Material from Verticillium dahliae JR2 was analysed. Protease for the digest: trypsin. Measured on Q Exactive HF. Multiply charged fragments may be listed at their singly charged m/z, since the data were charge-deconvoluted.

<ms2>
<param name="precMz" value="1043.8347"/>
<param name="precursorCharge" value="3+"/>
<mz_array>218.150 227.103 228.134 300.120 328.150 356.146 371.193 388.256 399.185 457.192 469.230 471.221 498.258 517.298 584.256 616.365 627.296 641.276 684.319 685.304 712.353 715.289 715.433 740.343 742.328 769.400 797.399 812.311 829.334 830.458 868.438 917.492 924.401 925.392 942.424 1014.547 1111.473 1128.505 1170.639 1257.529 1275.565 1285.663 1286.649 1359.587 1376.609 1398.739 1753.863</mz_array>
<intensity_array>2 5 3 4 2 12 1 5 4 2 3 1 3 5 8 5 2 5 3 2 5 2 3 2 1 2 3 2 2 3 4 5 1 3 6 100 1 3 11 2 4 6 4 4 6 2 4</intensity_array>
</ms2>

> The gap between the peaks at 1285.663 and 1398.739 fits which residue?
Gap 113.076: leucine or isoleucine (L/I), residue mass 113.084.

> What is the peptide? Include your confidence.
1. NLNEEDGGIWFTPEELDGVPSDVVEGLAK, probability 99%

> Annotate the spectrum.
218.150 (y2+) | 388.256 (y4+) | 517.298 (y5+) | 616.365 (y6+) | 715.433 (y7+) | 830.458 (y8+) | 917.492 (y9+) | 1014.547 (y10+) | 1170.639 (y12+) | 1285.663 (y13+) | 1398.739 (y14+) | 228.134 (b2+) | 471.221 (b4+) | 715.289 (b6+) | 829.334 (b8+) | 942.424 (b9+) | 1128.505 (b10+) | 1275.565 (b11+) | 1376.609 (b12+) | 868.438 (y17-H2O++) | 812.311 (b8-NH3+) | 924.401 (b9-H2O+) | 925.392 (b9-NH3+) | 1111.473 (b10-NH3+) | 1359.587 (b12-NH3+) | 227.103 (PE internal) | 300.120 (PSD internal) | 328.150 (TPE internal) | 356.146 (PEE internal) | 371.193 (EGLA internal) | 399.185 (VPSD internal) | 457.192 (TPEE internal) | 469.230 (PEEL internal) | 498.258 (PSDVV internal) | 584.256 (PEELD internal) | 627.296 (PSDVVE internal) | 641.276 (PEELDG internal)

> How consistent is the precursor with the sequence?
Using the theoretical m/z of 1043.8348, one obtains an error of -0.1 ppm.

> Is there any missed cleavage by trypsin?
None were missed.